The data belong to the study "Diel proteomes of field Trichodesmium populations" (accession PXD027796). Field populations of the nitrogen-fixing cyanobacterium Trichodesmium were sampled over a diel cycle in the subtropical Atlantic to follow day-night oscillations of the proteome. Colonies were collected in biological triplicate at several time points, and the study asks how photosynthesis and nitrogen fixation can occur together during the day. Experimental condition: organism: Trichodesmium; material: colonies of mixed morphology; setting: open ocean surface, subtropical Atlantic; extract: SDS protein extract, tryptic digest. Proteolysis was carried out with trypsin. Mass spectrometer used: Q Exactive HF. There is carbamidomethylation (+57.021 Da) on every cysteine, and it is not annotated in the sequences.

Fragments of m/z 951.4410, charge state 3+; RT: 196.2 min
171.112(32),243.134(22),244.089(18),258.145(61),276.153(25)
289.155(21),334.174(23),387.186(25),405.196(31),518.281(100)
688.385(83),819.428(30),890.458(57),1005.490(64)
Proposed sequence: VAYFGTGDQIGYADNFQDAMGILEEK
Est. probability: 0.90
Matched intensity: 93%
Neutral mass: 2851.301 Da
Fragment annotation:
m/z 276.153: y2+ +EK
m/z 405.196: y3+ +E
m/z 518.281: y4+ +L
m/z 688.385: y6+ +GI
m/z 819.428: y7+ +M
m/z 890.458: y8+ +A
m/z 1005.490: y9+ +D
m/z 171.112: b2+ +VA
m/z 334.174: b3+ +Y
m/z 258.145: y2-H2O+
m/z 387.186: y3-H2O+
m/z 243.134: LE internal